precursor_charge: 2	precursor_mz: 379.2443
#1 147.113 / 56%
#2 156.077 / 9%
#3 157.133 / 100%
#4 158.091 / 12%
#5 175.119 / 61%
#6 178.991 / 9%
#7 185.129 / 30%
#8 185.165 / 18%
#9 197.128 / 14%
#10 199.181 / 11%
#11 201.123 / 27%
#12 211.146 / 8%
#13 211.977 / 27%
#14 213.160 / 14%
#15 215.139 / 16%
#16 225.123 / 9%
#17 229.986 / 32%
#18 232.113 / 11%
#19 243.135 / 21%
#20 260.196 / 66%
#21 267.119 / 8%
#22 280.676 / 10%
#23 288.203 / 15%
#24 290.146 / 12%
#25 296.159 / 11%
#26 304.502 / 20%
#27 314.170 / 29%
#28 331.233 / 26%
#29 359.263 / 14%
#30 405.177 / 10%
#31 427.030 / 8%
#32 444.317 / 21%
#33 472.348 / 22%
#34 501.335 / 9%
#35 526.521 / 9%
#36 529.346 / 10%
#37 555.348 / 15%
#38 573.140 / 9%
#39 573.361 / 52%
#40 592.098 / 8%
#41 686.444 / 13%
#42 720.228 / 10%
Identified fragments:
147.113,y1
157.133,a2
185.129,b2
215.139,internal-LE-CO
225.123,internal-LE-H2O
243.135,internal-LE
260.196,y2
296.159,b3-H2O
314.170,b3
331.233,y3
444.317,y4
555.348,y5-H2O
573.361,y5
686.444,y6
Proposed peptide: ALELALK (prob. 99%)
Modified residues: none; Molecular formula: C35H64N8O10; Monoisotopic mass: 756.4745 Da; Precursor mass error: -0.7 ppm; Share of listed intensity explained: 52%; Backbone bonds with an ion: 6 of 6; Measured neutral mass: 756.474 Da; Residues whose order the peaks leave open: none

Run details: Sample from Homo sapiens. Conditions of this sample: material: cells; extract: streptavidin pull-down of biotinylated proteins. Digested with trypsin. Analysis was carried out on Q Exactive HF. Fragments with a clear isotope pattern were recalculated as singly charged ions.